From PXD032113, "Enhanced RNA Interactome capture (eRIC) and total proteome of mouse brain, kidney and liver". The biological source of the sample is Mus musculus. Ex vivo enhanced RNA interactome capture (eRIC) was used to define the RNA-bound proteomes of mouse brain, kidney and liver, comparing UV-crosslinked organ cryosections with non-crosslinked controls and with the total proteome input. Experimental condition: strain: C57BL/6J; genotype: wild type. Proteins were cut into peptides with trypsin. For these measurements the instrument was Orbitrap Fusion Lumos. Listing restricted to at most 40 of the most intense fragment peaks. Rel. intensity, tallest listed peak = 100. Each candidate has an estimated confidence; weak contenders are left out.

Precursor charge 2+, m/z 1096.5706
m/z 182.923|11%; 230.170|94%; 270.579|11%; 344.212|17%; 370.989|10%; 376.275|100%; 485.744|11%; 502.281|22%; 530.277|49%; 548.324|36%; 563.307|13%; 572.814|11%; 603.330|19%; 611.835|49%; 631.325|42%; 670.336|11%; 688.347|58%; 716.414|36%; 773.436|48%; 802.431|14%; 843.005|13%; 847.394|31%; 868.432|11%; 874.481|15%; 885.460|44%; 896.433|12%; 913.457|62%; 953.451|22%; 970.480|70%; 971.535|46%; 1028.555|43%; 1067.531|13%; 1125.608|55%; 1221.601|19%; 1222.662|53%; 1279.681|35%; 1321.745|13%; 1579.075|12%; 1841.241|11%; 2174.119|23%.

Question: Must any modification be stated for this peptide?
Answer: Yes - a TMT 6/10/11-plex tag on the N-terminus and a TMT 6/10/11-plex tag on K19.

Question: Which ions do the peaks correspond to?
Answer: 230.170 -> whole tag; 344.212 -> b1; 376.275 -> y1; 502.281 -> a3; 530.277 -> b3; 548.324 -> y3; 563.307 -> y10^2; 603.330 -> a4; 611.835 -> y11^2; 631.325 -> b4; 670.336 -> b5-H2O; 688.347 -> b5; 716.414 -> y5; 773.436 -> y6; 874.481 -> y7; 885.460 -> a7; 896.433 -> b7-NH3; 913.457 -> b7; 953.451 -> b8-NH3; 970.480 -> b8; 971.535 -> y8; 1028.555 -> y9; 1067.531 -> b9; 1125.608 -> y10; 1221.601 -> b11; 1222.662 -> y11; 1279.681 -> y12

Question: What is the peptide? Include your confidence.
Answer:
#1 [TMT6plex]-NGETGPQGPPGPTGPAGDK[TMT6plex]	0.99